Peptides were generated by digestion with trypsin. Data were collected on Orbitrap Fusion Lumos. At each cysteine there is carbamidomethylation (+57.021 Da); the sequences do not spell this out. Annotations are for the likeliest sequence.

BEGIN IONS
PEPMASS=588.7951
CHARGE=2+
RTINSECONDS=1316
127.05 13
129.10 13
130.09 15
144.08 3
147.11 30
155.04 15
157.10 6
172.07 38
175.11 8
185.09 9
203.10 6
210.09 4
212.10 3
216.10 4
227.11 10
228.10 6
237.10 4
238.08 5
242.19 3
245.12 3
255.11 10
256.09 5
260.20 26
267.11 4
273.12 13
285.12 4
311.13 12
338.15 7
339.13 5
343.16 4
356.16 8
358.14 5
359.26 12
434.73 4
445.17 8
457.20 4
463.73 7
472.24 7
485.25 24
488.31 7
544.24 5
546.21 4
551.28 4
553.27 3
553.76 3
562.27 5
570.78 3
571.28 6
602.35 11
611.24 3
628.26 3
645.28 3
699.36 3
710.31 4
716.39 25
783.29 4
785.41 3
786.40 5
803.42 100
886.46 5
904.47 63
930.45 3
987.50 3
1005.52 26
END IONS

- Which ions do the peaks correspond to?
  129.10 = y1-H2O | 130.09 = y1-NH3 | 144.08 = a2 | 147.11 = y1 | 155.04 = b2-NH3 | 172.07 = b2 | 175.11 = internal TT-CO | 185.09 = internal TT-H2O | 203.10 = internal TT | 216.10 = internal NT | 242.19 = y2-H2O | 245.12 = a3 | 255.11 = b3-H2O | 256.09 = b3-NH3 | 260.20 = y2 | 273.12 = b3 | 343.16 = internal NEV | 356.16 = b4-H2O | 358.14 = internal NNE | 359.26 = y3 | 445.17 = internal SNNE | 457.20 = internal NNEV | 488.31 = y4 | 551.28 = y10-H2O^2+ | 602.35 = y5 | 699.36 = y6-NH3 | 716.39 = y6 | 785.41 = y7-H2O | 786.40 = y7-NH3 | 803.42 = y7 | 886.46 = y8-H2O | 904.47 = y8 | 987.50 = y9-H2O | 1005.52 = y9

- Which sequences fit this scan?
  GNTTSNNEVLK (prob. 99%)